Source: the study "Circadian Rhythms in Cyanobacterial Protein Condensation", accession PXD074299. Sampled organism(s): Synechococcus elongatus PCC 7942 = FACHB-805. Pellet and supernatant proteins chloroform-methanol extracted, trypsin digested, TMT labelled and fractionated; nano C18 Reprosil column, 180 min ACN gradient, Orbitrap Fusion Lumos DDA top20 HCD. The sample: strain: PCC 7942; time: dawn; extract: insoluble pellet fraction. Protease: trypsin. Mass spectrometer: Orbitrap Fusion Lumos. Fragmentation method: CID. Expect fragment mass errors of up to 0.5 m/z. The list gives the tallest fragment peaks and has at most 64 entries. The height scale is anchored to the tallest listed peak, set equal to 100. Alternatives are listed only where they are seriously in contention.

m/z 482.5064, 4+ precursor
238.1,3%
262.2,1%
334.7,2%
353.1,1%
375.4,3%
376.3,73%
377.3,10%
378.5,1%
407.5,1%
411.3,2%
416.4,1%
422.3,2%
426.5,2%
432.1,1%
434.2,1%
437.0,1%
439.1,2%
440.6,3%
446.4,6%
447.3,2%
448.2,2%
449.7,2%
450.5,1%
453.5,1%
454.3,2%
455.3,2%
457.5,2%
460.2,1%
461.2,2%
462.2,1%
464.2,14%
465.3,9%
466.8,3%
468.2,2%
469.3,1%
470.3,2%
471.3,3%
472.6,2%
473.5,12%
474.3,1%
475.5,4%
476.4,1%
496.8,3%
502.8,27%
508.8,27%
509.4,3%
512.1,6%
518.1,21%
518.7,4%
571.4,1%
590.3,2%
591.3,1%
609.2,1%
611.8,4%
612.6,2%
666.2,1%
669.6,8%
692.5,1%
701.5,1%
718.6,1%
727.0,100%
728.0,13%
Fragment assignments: 376.3 y1, 475.5 y2, 590.3 y3, 518.1 y11^3, 611.8 b8^2
Top hit: [TMT6plex]-FVDTVHM[Oxidation]FDDVK[TMT6plex]
P(correct): 99%
Lower-ranked matches: none
PTMs: a TMT 6/10/11-plex tag on the N-terminus, oxidation on M7 and a TMT 6/10/11-plex tag on K12 | Chemical formula: C82[13C]8H137N17[15N]2O25S | Monoisotopic mass: 1925.9963 Da | Mass error: +0.1 ppm | Matched intensity: 25% | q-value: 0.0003 | Protein match: D-fructose 1,6-bisphosphatase class 2/sedoheptulose 1,7-bisphosphatase (Synpcc7942_0505, Q31QY2) | Location: 329-340 | Protein's organism: Synechococcus elongatus | Order not fixed by the main ion series: V2-F8